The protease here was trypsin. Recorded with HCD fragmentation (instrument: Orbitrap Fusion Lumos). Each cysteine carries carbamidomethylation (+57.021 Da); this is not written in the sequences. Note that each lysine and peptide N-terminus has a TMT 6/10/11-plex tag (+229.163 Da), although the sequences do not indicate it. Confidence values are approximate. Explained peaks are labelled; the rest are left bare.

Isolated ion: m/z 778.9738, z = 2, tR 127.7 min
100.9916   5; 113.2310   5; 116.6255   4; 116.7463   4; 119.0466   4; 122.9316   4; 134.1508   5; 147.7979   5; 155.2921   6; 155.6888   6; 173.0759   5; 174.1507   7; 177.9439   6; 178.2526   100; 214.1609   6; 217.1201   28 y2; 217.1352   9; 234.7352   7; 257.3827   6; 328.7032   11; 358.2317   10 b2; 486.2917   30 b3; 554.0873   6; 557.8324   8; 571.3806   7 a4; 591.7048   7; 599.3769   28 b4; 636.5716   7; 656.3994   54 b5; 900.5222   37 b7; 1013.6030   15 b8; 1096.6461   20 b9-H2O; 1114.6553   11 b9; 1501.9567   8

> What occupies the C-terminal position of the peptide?
Threonine [T].

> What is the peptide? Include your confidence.
GAQIGPFLTLIPT
Certainty: firm, 99%